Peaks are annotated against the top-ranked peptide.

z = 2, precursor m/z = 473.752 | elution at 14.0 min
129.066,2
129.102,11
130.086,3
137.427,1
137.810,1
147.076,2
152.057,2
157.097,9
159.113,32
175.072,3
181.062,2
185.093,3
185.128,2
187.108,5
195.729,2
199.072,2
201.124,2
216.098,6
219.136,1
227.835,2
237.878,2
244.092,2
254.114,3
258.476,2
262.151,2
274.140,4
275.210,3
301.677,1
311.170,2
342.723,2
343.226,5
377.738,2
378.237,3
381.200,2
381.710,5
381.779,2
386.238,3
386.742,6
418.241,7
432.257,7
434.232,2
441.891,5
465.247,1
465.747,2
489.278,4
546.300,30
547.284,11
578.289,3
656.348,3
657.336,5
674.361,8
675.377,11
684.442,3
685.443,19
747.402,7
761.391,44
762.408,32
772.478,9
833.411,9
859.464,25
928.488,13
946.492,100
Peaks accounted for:
219.136 → y2
432.257 → y4
547.284 → y5
274.140 → y5²⁺
675.377 → y6
762.408 → y7
381.710 → y7²⁺
859.464 → y8
185.093 → b2
201.124 → y2-H2O
254.114 → b3-H2O
157.097 → a2
465.247 → precursor-NH3²⁺
946.492 → precursor
Interpretation: SPSKDGRSL
Confidence: 99%
Mods: none
Elemental formula: C38H67N13O15
Calculated monoisotopic mass: 945.4880 Da
Matched intensity: 43%
Bonds covered: 6 of 8
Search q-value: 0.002
Observed mass: 945.489 Da
Stretches of unproven order: G6-R7, S8-L9

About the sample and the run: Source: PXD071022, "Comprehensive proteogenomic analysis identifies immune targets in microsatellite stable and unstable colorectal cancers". Taxonomy: Homo sapiens. Recorded for this sample: material: primary tumor tissue (colon); clinical group: gastrointestinal stromal tumor; extract: HLA class I peptides (W6/32 immunoprecipitation). Data were acquired on peptides that had not been treated with a protease. MS instrument: Orbitrap Ascend.